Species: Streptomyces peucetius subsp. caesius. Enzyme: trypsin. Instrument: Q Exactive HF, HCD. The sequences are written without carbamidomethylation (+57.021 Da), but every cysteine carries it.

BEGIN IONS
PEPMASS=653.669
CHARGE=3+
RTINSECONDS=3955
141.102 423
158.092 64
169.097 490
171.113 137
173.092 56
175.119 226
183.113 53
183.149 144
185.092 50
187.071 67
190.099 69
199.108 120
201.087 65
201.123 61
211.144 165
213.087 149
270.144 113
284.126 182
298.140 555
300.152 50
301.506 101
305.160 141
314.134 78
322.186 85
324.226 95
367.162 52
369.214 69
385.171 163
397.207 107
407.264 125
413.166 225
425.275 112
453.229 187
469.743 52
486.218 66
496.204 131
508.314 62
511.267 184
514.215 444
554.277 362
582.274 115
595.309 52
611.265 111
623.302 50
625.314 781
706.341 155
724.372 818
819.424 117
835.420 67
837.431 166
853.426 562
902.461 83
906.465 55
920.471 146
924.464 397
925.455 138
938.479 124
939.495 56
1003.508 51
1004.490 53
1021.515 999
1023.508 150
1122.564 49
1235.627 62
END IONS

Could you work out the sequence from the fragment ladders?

Since the precursor at m/z 653.669 has charge 3+, its neutral mass is 1957.985 Da.

y ions in order from the C-terminus, measured from water plus a proton (19.018):
y1 175.119: +156.101 = R
y2 322.186: +147.067 = F
y3 453.229: +131.043 = M
y4 554.277: +101.048 = T
y5 625.314: +71.037 = A
y6 724.372: +99.058 = V
y7 853.426: +129.054 = E
y8 924.464: +71.038 = A
y9 1021.515: +97.051 = P
y10 1122.564: +101.049 = T
Going from the last y ion to the whole peptide (MH+): 836.43 = residues left unassigned

b ions in order from the N-terminus, measured from a proton (1.007):
b2 199.108: +198.101 = possibly P + T
b3 314.134: +115.026 = D
b4 385.171: +71.037 = A
b5 514.215: +129.044 = E
b6 611.265: +97.050 = P
b8 837.431: +226.166 = tentatively L/I + L/I
b9 938.479: +101.048 = T
b ion 1235.627: +297.148 = residues left unassigned

So far the sequence reads {198.101}DAEP{226.166}TPAEVATMFR, with masses in place of the unread parts.

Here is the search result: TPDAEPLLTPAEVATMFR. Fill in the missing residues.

198.101 Da is TP, whose residues add up to 198.100.
226.166 Da is LL, whose residues add up to 226.168.
Total: 1957.982 Da calculated, 1957.985 Da from the precursor.

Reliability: firm, 99%
Assigned peaks: y9 = 1021.515, y6 = 724.372, y5 = 625.314, y7 = 853.426, int AEP = 298.140, int PA = 169.097, b5 = 514.215, int PA-CO = 141.102, y8 = 924.464, y4 = 554.277, y1 = 175.119, int PDAE = 413.166, y3 = 453.229, y9++ = 511.267, int PDA = 284.126, b8 = 837.431, int PL = 211.144, b4 = 385.171, b7-H2O = 706.341, int PD = 213.087, b9-H2O = 920.471, int PL-CO = 183.149, y2-NH3 = 305.160, a2 = 171.113, b5-H2O = 496.204, b9 = 938.479, b2 = 199.108, b8-H2O = 819.424, int TPA = 270.144, int PLLT = 425.275, b6 = 611.265, int PAEV = 397.207, int PLL = 324.226, y2 = 322.186, b3 = 314.134, y7-H2O = 835.420, int DA = 187.071, a5 = 486.218, int AE = 201.087, y1-NH3 = 158.092, b12 = 1235.627, int AT = 173.092, y8-H2O = 906.465, y9-NH3 = 1004.490, b4-H2O = 367.162, y9-H2O = 1003.508, int PDAEPL = 623.302, int PD-CO = 185.092, y10 = 1122.564